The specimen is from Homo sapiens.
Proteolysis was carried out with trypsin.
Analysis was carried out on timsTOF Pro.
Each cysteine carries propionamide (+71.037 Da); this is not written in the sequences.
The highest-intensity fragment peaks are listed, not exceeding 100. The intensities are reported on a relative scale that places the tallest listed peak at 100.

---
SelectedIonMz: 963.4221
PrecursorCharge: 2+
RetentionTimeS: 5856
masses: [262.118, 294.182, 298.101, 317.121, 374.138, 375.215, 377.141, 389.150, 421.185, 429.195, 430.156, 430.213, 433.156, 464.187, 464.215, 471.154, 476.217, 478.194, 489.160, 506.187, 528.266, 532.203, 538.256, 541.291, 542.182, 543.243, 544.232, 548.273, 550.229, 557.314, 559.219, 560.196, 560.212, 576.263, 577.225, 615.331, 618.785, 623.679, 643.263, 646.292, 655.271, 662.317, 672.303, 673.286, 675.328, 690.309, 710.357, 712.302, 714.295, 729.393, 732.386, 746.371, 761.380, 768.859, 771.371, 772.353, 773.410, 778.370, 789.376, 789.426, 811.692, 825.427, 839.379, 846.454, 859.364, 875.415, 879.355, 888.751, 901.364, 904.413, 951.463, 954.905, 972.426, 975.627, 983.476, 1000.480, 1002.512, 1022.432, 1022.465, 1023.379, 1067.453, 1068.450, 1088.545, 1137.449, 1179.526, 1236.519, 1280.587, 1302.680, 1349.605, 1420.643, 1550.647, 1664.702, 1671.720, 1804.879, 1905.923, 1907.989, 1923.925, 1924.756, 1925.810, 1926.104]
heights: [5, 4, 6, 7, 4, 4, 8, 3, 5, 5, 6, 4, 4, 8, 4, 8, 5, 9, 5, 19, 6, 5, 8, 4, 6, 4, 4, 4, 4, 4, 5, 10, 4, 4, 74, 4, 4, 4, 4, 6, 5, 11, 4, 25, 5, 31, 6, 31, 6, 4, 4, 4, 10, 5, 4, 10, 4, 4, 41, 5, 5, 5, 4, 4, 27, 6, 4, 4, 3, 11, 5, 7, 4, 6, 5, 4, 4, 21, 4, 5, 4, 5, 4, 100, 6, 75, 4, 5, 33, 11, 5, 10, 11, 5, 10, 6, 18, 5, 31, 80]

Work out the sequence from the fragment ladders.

A precursor at m/z 963.4221 with charge 2+ means a neutral mass of 1924.830 Da.

Reading the y ions from the C-terminus, with water plus a proton (19.018) as the start:
y2 294.182: +275.164 = tentatively F + K, order unknown
y4 538.256: +244.074 = tentatively D + E, or M(+15.99) + P, order unknown
y5 712.302: +174.046 = C(+71.04)
y6 859.364: +147.062 = F
y7 1022.432: +163.068 = Y
y8 1137.449: +115.017 = D
y9 1236.519: +99.070 = V
y10 1349.605: +113.086 = L/I
y11 1420.643: +71.038 = A
y13 1664.702: +244.059 = tentatively D + E, order unknown
Taking the last y ion from MH+ leaves 261.13 = an unread stretch

b ions read from the N-terminal end; the starting point is a proton (1.007):
b2 262.118: +261.111 = tentatively F + N, order unknown
b3 377.141: +115.023 = D
b4 506.187: +129.046 = E
b5 577.225: +71.038 = A
b6 690.309: +113.084 = L/I
b7 789.376: +99.067 = V
b8 904.413: +115.037 = D

These singly charged ions give only part of the sequence: <gap 261.111>DEALVDYFC<gap 244.074><gap 275.164>. Mass does not tell L from I, so L stands for either.

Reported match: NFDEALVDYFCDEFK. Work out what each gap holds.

NF accounts for the 261.111 gap (calc. 261.111).
DE accounts for the 244.074 gap (calc. 244.070).
FK accounts for the 275.164 gap (calc. 275.163).
Its calculated mass is 1924.819 Da, and the precursor gives 1924.830.

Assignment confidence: near certain, 99%
Fragment assignments:
  294.182 y(2)
  538.256 y(4)
  712.302 y(5)
  859.364 y(6)
  1022.432 y(7)
  1137.449 y(8)
  1236.519 y(9)
  1349.605 y(10)
  1420.643 y(11)
  1664.702 y(13)
  262.118 b(2)
  377.141 b(3)
  506.187 b(4)
  577.225 b(5)
  690.309 b(6)
  789.376 b(7)
  904.413 b(8)
  1067.453 b(9)
  489.160 b(4)-NH3
  559.219 b(5)-H2O
  560.196 b(5)-NH3
  672.303 b(6)-H2O
  673.286 b(6)-NH3
  771.371 b(7)-H2O
  772.353 b(7)-NH3
  478.194 a(4)
  662.317 a(6)
  761.380 a(7)
  954.905 parent-NH3^2
  429.195 internal DEAL